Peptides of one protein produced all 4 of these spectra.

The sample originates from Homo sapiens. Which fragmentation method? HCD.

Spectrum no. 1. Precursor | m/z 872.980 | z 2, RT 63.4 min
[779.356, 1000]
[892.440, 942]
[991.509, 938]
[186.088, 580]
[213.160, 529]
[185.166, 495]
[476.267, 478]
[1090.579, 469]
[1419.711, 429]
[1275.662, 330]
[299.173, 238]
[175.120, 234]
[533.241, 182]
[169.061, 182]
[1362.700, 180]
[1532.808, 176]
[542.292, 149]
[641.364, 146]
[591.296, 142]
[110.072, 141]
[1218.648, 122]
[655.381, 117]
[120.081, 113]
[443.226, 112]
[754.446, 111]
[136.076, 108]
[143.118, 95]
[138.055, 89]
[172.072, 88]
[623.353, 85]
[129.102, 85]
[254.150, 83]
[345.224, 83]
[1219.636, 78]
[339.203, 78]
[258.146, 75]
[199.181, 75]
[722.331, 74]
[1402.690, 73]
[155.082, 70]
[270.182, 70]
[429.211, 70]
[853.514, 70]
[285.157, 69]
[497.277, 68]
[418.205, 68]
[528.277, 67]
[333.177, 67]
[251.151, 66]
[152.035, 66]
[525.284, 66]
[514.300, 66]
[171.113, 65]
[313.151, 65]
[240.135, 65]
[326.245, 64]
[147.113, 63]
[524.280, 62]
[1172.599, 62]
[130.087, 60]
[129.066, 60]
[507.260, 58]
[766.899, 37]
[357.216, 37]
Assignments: 175.120 y1; 345.224 y3; 476.267 y4; 591.296 y5; 722.331 y6; 779.356 y7; 892.440 y8; 991.509 y9; 1090.579 y10; 1218.648 y11; 1275.662 y12; 1362.700 y13; 1419.711 y14; 1532.808 y15; 766.899 y15^2; 213.160 b2; 326.245 b3; 655.381 b7; 754.446 b8; 853.514 b9; 1402.690 y14-17; 185.166 a2; 143.118 internal-LG-28; 171.113 internal-LG; 186.088 internal-GQ; 240.135 internal-LGS-18; 258.146 internal-LGS; 270.182 internal-VLG; 285.157 internal-GQV; 357.216 internal-VLGS
Candidates, best first:
1. IVLGSGQVVLGMDMGLR, probability 0.99

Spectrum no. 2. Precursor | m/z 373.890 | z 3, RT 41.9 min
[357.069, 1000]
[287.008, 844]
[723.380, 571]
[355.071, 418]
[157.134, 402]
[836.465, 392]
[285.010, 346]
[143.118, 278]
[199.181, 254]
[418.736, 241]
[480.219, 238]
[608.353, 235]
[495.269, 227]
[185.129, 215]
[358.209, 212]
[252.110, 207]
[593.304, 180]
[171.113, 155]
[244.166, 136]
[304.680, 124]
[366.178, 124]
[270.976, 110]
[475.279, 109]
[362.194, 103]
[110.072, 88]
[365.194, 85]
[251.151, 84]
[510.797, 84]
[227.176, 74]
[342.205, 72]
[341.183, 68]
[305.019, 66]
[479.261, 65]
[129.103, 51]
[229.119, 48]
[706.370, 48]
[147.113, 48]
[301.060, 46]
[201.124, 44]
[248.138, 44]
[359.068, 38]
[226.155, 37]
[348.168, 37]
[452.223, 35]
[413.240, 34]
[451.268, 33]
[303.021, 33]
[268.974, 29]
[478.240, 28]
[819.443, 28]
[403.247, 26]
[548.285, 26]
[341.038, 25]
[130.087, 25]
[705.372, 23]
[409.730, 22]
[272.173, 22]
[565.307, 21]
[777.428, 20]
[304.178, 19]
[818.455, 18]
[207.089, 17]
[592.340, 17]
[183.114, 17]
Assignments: 147.113 y1; 244.166 y2; 358.209 y3; 495.269 y4; 248.138 y4^2; 608.353 y5; 304.680 y5^2; 723.380 y6; 362.194 y6^2; 836.465 y7; 418.736 y7^2; 475.279 y8^2; 510.797 y9^2; 171.113 b2; 129.103 y1-18; 130.087 y1-17; 226.155 y2-18; 341.183 y3-17; 478.240 y4-17; 705.372 y6-18; 818.455 y7-18; 819.443 y7-17; 409.730 y7-18^2; 143.118 a2; 342.205 internal-LLD; 365.194 internal-LHN; 366.178 internal-DLH; 413.240 internal-ALLD; 479.261 internal-LDLH; 480.219 internal-DLHN; 110.072 imm(H)
Candidates, best first:
1. VALLDLHNPK, probability 0.99

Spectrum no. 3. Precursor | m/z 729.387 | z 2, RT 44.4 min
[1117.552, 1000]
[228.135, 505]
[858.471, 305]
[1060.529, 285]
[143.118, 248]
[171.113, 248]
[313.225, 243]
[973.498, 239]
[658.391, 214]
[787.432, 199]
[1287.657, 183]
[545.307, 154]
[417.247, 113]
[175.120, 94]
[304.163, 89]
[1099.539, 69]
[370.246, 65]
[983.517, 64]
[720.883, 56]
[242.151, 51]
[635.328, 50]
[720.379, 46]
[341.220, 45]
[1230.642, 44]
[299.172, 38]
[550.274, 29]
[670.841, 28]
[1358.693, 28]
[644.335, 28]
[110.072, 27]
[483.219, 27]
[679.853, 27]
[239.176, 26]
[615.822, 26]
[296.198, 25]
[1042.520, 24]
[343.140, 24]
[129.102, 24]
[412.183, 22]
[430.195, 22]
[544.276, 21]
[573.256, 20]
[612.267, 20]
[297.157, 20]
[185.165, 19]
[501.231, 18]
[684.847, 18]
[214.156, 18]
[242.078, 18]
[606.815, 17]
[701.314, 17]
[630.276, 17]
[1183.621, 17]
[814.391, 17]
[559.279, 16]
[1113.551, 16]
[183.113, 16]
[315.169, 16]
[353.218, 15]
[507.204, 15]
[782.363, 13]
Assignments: 175.120 y1; 304.163 y2; 417.247 y3; 545.307 y4; 658.391 y5; 787.432 y6; 858.471 y7; 973.498 y8; 1060.529 y9; 1117.552 y10; 559.279 y10^2; 1230.642 y11; 615.822 y11^2; 1287.657 y12; 644.335 y12^2; 1358.693 y13; 679.853 y13^2; 171.113 b2; 228.135 b3; 341.220 b4; 1042.520 y9-18; 1099.539 y10-18; 550.274 y10-18^2; 606.815 y11-18^2; 635.328 y12-18^2; 670.841 y13-18^2; 143.118 a2; 313.225 a4; 720.379 precursor-18^2; 214.156 internal-LQ-28; 242.151 internal-LQ; 299.172 internal-AGLG; 315.169 internal-GLGS; 720.883 precursor-18^2 isotope
Candidates, best first:
1. VAGLGSDAELQIER, probability 0.99

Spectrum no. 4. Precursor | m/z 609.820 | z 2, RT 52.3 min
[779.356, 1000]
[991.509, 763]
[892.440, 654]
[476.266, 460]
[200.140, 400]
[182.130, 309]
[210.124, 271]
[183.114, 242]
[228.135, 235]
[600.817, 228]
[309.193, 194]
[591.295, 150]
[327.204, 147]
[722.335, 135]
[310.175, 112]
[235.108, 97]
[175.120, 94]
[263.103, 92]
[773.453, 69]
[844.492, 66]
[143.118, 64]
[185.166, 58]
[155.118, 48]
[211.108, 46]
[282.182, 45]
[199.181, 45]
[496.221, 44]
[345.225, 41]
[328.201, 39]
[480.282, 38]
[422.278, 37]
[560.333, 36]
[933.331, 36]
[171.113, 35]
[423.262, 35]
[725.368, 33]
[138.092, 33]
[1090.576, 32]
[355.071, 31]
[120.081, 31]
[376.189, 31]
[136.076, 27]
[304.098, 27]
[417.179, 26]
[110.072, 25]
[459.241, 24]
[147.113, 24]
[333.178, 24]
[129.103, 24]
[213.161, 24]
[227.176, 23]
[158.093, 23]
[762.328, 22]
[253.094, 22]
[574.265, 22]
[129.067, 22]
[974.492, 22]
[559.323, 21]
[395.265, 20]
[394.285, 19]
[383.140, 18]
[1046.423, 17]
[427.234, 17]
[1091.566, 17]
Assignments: 175.120 y1; 345.225 y3; 476.266 y4; 591.295 y5; 722.335 y6; 779.356 y7; 892.440 y8; 991.509 y9; 1090.576 y10; 228.135 b2; 327.204 b3; 158.093 y1-17; 328.201 y3-17; 459.241 y4-17; 574.265 y5-17; 762.328 y7-17; 974.492 y9-17; 210.124 b2-18; 211.108 b2-17; 309.193 b3-18; 310.175 b3-17; 422.278 b4-18; 423.262 b4-17; 480.282 b5-17; 725.368 b7-18; 200.140 a2; 600.817 precursor-18^2; 143.118 internal-LG-28; 171.113 internal-LG; 185.166 internal-VL-28; 213.161 internal-VL; 304.098 internal-GMD; 417.179 internal-LGMD
Candidates, best first:
1. QVVLGMDMGLR, probability 0.90

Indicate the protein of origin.
Peptidyl-prolyl cis-trans isomerase FKBP9 (FKBP9, O95302).

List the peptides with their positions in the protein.
VAGLGSDAELQIER (27-40), VALLDLHNPK (248-257), IVLGSGQVVLGMDMGLR (418-434), QVVLGMDMGLR (424-434).

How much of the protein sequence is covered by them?
Residues covered: 41; residues in the protein: 570; coverage: 7%.